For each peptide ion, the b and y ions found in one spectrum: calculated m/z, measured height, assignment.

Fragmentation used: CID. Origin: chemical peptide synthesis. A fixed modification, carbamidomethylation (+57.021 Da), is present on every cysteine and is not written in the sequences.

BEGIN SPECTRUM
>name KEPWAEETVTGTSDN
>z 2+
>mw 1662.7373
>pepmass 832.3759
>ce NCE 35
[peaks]
MZ 1535.650 INT 31 y14
MZ 1531.691 INT 127 b14
MZ 1416.664 INT 435 b13
MZ 1406.607 INT 2312 y13
MZ 1329.632 INT 2532 b12
MZ 1309.554 INT 62 y12
MZ 1228.584 INT 914 b11
MZ 1171.563 INT 4067 b10
MZ 1123.475 INT 1025 y11
MZ 1070.515 INT 10000 b9
MZ 1052.438 INT 1713 y10
MZ 971.447 INT 1423 b8
MZ 923.395 INT 1072 y9
MZ 870.399 INT 2118 b7
MZ 794.353 INT 1293 y8
MZ 766.349 INT 3020 b14(2+)
MZ 741.357 INT 1622 b6
MZ 708.836 INT 555 b13(2+)
MZ 693.305 INT 995 y7
MZ 665.320 INT 886 b12(2+)
MZ 614.796 INT 174 b11(2+)
MZ 612.314 INT 1482 b5
MZ 594.237 INT 5801 y6
MZ 586.285 INT 106 b10(2+)
MZ 541.277 INT 1372 b4
MZ 493.189 INT 1119 y5
MZ 486.227 INT 29 b8(2+)
MZ 436.167 INT 412 y4
MZ 355.198 INT 125 b3
MZ 335.120 INT 577 y3
MZ 258.145 INT 172 b2
MZ 248.088 INT 106 y2
END SPECTRUM

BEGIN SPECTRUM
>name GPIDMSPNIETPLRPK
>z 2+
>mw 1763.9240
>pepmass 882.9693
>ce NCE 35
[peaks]
MZ 1618.826 INT 15 b15
MZ 1610.857 INT 165 y14
MZ 1521.773 INT 1405 b14
MZ 1497.773 INT 687 y13
MZ 1382.746 INT 1348 y12
MZ 1365.672 INT 490 b13
MZ 1252.588 INT 2751 b12
MZ 1251.706 INT 4031 y11
MZ 1164.674 INT 10000 y10
MZ 1155.535 INT 1015 b11
MZ 1067.621 INT 580 y9
MZ 1054.487 INT 759 b10
MZ 953.578 INT 675 y8
MZ 925.445 INT 462 b9
MZ 840.494 INT 2856 y7
MZ 812.361 INT 216 b8
MZ 809.917 INT 362 b15(2+)
MZ 805.932 INT 374 y14(2+)
MZ 761.390 INT 427 b14(2+)
MZ 749.390 INT 2500 y13(2+)
MZ 711.451 INT 3462 y6
MZ 698.318 INT 95 b7
MZ 691.877 INT 3896 y12(2+)
MZ 626.356 INT 703 y11(2+)
MZ 610.404 INT 4490 y5
MZ 601.265 INT 878 b6
MZ 582.840 INT 2280 y10(2+)
MZ 534.314 INT 24 y9(2+)
MZ 514.233 INT 619 b5
MZ 513.351 INT 142 y4
MZ 477.293 INT 44 y8(2+)
MZ 400.267 INT 941 y3
MZ 383.193 INT 871 b4
MZ 268.166 INT 94 b3
END SPECTRUM

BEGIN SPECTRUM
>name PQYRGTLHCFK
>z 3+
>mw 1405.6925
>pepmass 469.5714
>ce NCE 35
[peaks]
MZ 1181.588 INT 12 y9
MZ 1018.525 INT 16 y8
MZ 953.495 INT 80 b8
MZ 862.424 INT 72 y7
MZ 816.436 INT 493 b7
MZ 805.403 INT 24 y6
MZ 704.355 INT 227 y5
MZ 703.352 INT 274 b6
MZ 655.327 INT 7114 y10(2+)
MZ 630.801 INT 2388 b10(2+)
MZ 602.305 INT 39 b5
MZ 591.298 INT 10000 y9(2+)
MZ 591.271 INT 10000 y4
MZ 557.267 INT 2316 b9(2+)
MZ 545.283 INT 45 b4
MZ 509.766 INT 119 y8(2+)
MZ 477.251 INT 782 b8(2+)
MZ 454.212 INT 1442 y3
MZ 408.722 INT 487 b7(2+)
MZ 403.205 INT 77 y6(2+)
MZ 389.182 INT 117 b3
MZ 352.681 INT 311 y5(2+)
MZ 301.656 INT 106 b5(2+)
MZ 296.139 INT 508 y4(2+)
MZ 294.181 INT 418 y2
MZ 273.145 INT 95 b4(2+)
MZ 226.119 INT 821 b2
MZ 147.113 INT 190 y1
END SPECTRUM

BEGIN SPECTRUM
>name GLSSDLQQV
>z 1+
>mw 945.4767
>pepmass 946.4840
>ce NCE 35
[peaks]
MZ 889.463 INT 21 y8
MZ 829.405 INT 10000 b8
MZ 776.378 INT 2430 y7
MZ 701.346 INT 5977 b7
MZ 689.346 INT 628 y6
MZ 602.314 INT 287 y5
MZ 573.288 INT 2079 b6
MZ 487.287 INT 604 y4
MZ 460.204 INT 541 b5
MZ 374.203 INT 1171 y3
MZ 345.177 INT 20 b4
END SPECTRUM

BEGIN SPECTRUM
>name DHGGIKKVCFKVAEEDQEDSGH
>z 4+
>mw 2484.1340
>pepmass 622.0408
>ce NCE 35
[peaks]
MZ 1813.890 INT 1 b16
MZ 1490.639 INT 3 y13
MZ 1440.778 INT 3 b13
MZ 1369.741 INT 2 b12
MZ 1343.571 INT 7 y12
MZ 1270.672 INT 2 b11
MZ 1215.476 INT 69 y11
MZ 1185.561 INT 4 y21(2+)
MZ 1165.540 INT 3 b21(2+)
MZ 1142.578 INT 17 b10
MZ 1116.408 INT 182 y10
MZ 1093.513 INT 26 b19(2+)
MZ 1088.521 INT 9 y19(2+)
MZ 1045.370 INT 170 y9
MZ 1035.999 INT 26 b18(2+)
MZ 1003.468 INT 55 y17(2+)
MZ 995.509 INT 34 b9
MZ 971.478 INT 367 b17(2+)
MZ 939.420 INT 321 y16(2+)
MZ 916.328 INT 563 y8
MZ 907.449 INT 993 b16(2+)
MZ 875.373 INT 963 y15(2+)
MZ 849.935 INT 1115 b15(2+)
MZ 835.478 INT 100 b8
MZ 825.839 INT 417 y14(2+)
MZ 787.285 INT 1114 y7
MZ 785.414 INT 627 b14(2+)
MZ 745.823 INT 10000 y13(2+)
MZ 736.410 INT 315 b7
MZ 720.893 INT 390 b13(2+)
MZ 707.009 INT 182 y18(3+)
MZ 685.374 INT 898 b12(2+)
MZ 672.289 INT 809 y12(2+)
MZ 672.258 INT 809 y6
MZ 669.314 INT 256 y17(3+)
MZ 647.988 INT 1282 b17(3+)
MZ 550.895 INT 246 y14(3+)
MZ 544.200 INT 1565 y5
MZ 523.945 INT 142 b14(3+)
MZ 523.189 INT 191 y9(2+)
MZ 498.258 INT 151 b9(2+)
MZ 497.551 INT 113 y13(3+)
MZ 480.220 INT 466 b5
MZ 458.668 INT 90 y8(2+)
MZ 457.252 INT 65 b12(3+)
MZ 424.229 INT 37 b11(3+)
MZ 418.243 INT 210 b8(2+)
MZ 415.157 INT 1218 y4
MZ 394.146 INT 139 y7(2+)
MZ 381.531 INT 51 b10(3+)
MZ 367.136 INT 132 b4
MZ 336.633 INT 92 y6(2+)
MZ 332.508 INT 25 b9(3+)
MZ 310.115 INT 194 b3
MZ 300.130 INT 1158 y3
MZ 279.164 INT 11 b8(3+)
MZ 272.604 INT 24 y5(2+)
MZ 253.093 INT 1304 b2
MZ 246.142 INT 29 b7(3+)
MZ 213.098 INT 225 y2
MZ 208.082 INT 64 y4(2+)
MZ 203.443 INT 16 b6(3+)
MZ 184.072 INT 11 b4(2+)
END SPECTRUM

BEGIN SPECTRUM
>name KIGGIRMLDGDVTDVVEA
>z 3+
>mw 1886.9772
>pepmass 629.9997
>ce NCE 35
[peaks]
MZ 1570.826 INT 1 b15
MZ 1263.577 INT 1 y12
MZ 1255.683 INT 2 b12
MZ 1132.537 INT 3 y11
MZ 1041.587 INT 32 b10
MZ 1019.453 INT 7 y10
MZ 984.566 INT 11 b9
MZ 904.426 INT 10 y9
MZ 899.972 INT 2200 b17(2+)
MZ 880.448 INT 70 y17(2+)
MZ 869.539 INT 24 b8
MZ 847.404 INT 16 y8
MZ 835.451 INT 10000 b16(2+)
MZ 823.906 INT 43 y16(2+)
MZ 785.917 INT 3721 b15(2+)
MZ 766.885 INT 19 y14(2+)
MZ 756.455 INT 30 b7
MZ 736.382 INT 587 b14(2+)
MZ 732.377 INT 15 y7
MZ 710.343 INT 18 y13(2+)
MZ 678.869 INT 97 b13(2+)
MZ 628.345 INT 2 b12(2+)
MZ 578.811 INT 58 b11(2+)
MZ 532.261 INT 38 y5
MZ 521.297 INT 33 b10(2+)
MZ 492.787 INT 31 b9(2+)
MZ 469.313 INT 15 b5
MZ 435.273 INT 18 b8(2+)
MZ 417.234 INT 43 y4
MZ 356.229 INT 17 b4
MZ 318.166 INT 141 y3
MZ 313.211 INT 12 b6(2+)
MZ 299.208 INT 7 b3
MZ 242.186 INT 9 b2
MZ 235.160 INT 14 b5(2+)
MZ 219.098 INT 332 y2
END SPECTRUM

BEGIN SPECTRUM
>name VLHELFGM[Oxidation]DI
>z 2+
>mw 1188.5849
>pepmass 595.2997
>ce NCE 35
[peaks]
MZ 1090.524 INT 37 y9
MZ 1058.498 INT 1815 b9
MZ 977.440 INT 288 y8
MZ 943.471 INT 3643 b8
MZ 840.381 INT 284 y7
MZ 796.435 INT 876 b7
MZ 739.414 INT 4980 b6
MZ 711.338 INT 544 y6
MZ 598.254 INT 13 y5
MZ 545.766 INT 122 y9(2+)
MZ 529.752 INT 10000 b9(2+)
MZ 489.223 INT 41 y8(2+)
MZ 479.261 INT 993 b4
MZ 472.239 INT 577 b8(2+)
MZ 451.186 INT 2015 y4
MZ 398.721 INT 34 b7(2+)
MZ 394.164 INT 525 y3
MZ 370.211 INT 10 b6(2+)
MZ 350.219 INT 485 b3
MZ 247.129 INT 1559 y2
MZ 213.160 INT 79 b2
END SPECTRUM